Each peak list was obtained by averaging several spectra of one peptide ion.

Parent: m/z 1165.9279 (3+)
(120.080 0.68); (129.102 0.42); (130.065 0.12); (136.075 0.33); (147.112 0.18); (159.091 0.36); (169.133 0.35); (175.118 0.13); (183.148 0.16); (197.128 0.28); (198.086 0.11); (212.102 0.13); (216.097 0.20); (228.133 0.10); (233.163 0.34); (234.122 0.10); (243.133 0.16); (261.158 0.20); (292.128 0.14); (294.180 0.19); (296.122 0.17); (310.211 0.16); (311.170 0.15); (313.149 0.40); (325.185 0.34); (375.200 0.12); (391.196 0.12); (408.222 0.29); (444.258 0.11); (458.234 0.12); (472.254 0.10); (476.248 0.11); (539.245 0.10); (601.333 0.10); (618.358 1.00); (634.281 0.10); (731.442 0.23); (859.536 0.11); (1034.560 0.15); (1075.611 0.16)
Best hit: FLNTLYT[+114.0429]MGPSPEPNMTILWSEKLPLNFK [fairly high]
Modified residues: a diglycine remnant of ubiquitin on T7; Monoisotopic mass: 3494.7618 Da; Matched intensity: 69%; Source protein: Formate acetyltransferase 1 (pflB, P09373); Protein positions: 357-385
Fragment ions:
m/z 120.08: immonium F
m/z 129.10: y1-H2O
m/z 136.08: immonium Y
m/z 147.11: y1
m/z 159.09: immonium W
m/z 198.09: internal-NT-H2O
m/z 212.10: internal-PN
m/z 216.10: internal-NT
m/z 228.13: internal-LN
m/z 233.16: a2
m/z 261.16: b2
m/z 294.18: y2
m/z 325.19: internal-PLN
m/z 375.20: b3
m/z 391.20: y3-NH3
m/z 408.22: y3
m/z 458.23: b4-H2O
m/z 472.25: internal-PLNF
m/z 476.25: b4
m/z 601.33: y5-NH3
m/z 618.36: y5
m/z 731.44: y6
m/z 859.54: y7
m/z 1075.61: y9

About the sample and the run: Organism of origin: Escherichia coli. Fragmentation: HCD.